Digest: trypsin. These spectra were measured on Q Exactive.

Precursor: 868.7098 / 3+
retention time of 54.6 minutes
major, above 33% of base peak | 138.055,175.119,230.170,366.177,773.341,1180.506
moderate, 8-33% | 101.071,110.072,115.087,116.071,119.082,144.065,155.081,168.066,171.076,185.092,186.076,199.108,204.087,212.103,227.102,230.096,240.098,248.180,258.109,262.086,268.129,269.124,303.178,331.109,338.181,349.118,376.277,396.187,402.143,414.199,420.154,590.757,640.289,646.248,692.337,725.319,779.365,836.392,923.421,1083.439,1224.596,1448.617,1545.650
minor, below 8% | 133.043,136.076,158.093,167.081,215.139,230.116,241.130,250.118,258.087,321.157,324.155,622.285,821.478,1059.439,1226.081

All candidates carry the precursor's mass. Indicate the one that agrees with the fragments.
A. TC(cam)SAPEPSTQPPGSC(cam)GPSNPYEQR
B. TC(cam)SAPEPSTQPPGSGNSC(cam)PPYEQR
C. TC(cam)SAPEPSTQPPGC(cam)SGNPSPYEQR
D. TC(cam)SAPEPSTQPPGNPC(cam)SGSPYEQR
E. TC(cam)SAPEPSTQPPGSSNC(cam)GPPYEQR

Chosen: D (TC(cam)SAPEPSTQPPGNPC(cam)SGSPYEQR). Compare the matched b and y ions: 11 for A, 11 for B, 12 for C, 16 for D and 11 for E.

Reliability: almost certain
Ion assignments: 773.34 y14^2+ | 1180.51 y10 | 175.12 y1 | 366.18 internal PPGN | 923.42 y8 | 692.34 y5 | 303.18 y2 | 262.09 b2 | 269.12 internal PGN | 227.10 internal PE | 590.76 y10^2+ | 402.14 b4-H2O | 1448.62 y13 | 331.11 b3-H2O | 414.20 internal PSTQ | 836.39 y7 | 1083.44 y9 | 240.10 internal EQ-H2O | 420.15 b4 | 640.29 internal PEPSTQ | 155.08 internal PG | 349.12 b3 | 258.11 internal EQ | 646.25 b6 | 185.09 internal PS | 212.10 internal NP | 779.37 y6 | 101.07 Q immonium | 199.11 internal PE-CO | 133.04 C(cam) immonium | 230.12 internal TQ | 158.09 y1-NH3 | 1059.44 b10 | 324.16 internal PEP | 136.08 Y immonium | 167.08 internal PS-H2O